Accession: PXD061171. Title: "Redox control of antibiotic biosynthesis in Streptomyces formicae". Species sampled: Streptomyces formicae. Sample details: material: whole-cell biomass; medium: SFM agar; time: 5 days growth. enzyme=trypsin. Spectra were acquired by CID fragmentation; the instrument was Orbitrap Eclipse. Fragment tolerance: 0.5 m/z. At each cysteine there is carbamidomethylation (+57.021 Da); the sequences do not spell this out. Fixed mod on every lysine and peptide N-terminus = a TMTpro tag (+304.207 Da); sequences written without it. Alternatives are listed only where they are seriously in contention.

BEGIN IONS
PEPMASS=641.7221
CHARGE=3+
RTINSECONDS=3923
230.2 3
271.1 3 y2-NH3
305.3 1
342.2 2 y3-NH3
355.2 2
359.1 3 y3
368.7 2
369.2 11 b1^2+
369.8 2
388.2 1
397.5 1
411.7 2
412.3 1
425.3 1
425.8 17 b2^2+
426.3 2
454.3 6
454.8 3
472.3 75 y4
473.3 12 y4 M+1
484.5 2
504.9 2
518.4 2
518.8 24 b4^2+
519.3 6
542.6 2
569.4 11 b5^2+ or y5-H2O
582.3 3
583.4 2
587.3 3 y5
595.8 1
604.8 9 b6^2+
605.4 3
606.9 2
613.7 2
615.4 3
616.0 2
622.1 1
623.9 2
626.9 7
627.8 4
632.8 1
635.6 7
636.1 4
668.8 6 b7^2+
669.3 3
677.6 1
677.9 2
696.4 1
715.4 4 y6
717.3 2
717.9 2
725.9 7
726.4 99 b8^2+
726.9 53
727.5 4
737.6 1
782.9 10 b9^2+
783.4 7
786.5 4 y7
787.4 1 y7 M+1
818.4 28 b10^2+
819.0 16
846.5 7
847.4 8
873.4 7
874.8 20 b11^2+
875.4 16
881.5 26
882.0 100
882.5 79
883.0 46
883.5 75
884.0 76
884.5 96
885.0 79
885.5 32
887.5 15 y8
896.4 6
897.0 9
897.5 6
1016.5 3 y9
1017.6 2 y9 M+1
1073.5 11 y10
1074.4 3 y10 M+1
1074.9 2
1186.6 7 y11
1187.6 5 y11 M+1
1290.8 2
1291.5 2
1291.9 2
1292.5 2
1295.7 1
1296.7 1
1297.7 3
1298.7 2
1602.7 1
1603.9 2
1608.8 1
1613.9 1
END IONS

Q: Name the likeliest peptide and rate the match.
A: KLGETAQDLALR, 99%